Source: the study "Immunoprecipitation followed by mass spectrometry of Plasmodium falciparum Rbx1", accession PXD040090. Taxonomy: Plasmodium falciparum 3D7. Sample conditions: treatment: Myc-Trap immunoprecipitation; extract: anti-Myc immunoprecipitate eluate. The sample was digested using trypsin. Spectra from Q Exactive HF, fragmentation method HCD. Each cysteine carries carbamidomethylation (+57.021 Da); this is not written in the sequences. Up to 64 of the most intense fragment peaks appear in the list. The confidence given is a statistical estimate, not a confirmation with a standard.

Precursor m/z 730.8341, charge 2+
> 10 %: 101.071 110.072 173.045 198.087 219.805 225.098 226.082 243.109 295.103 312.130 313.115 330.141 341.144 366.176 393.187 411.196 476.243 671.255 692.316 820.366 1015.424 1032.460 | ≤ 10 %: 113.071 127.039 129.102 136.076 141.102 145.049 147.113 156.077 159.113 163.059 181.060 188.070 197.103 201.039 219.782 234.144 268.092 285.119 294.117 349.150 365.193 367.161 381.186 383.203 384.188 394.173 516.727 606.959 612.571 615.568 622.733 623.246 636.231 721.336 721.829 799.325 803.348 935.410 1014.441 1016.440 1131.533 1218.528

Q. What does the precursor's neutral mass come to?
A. Taking the proton mass 1.00728 off the m/z and then multiplying by 2 gives 1459.654 Da.

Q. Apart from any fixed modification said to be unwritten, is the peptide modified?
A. No, there is none to report.

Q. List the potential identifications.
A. QNSVPDQSENQSK
Confidence: confident, 99%

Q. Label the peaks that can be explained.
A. 147.113 y1; 234.144 y2; 476.243 y4; 692.316 y6; 820.366 y7; 935.410 y8; 1032.460 y9; 516.727 y9++; 1131.533 y10; 243.109 b2; 330.141 b3; 129.102 y1-H2O; 803.348 y7-NH3; 1014.441 y9-H2O; 1015.424 y9-NH3; 225.098 b2-H2O; 226.082 b2-NH3; 312.130 b3-H2O; 313.115 b3-NH3; 411.196 b4-H2O; 101.071 a1; 721.829 precursor-H2O++; 341.144 PDQ internal

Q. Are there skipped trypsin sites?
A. None.

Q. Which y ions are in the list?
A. y1, y2, y4, y6, y7, y8, y9 and y10.

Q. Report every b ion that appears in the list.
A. b2 and b3.

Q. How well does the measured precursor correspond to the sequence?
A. The error is -0.2 ppm, given a calculated m/z of 730.8342.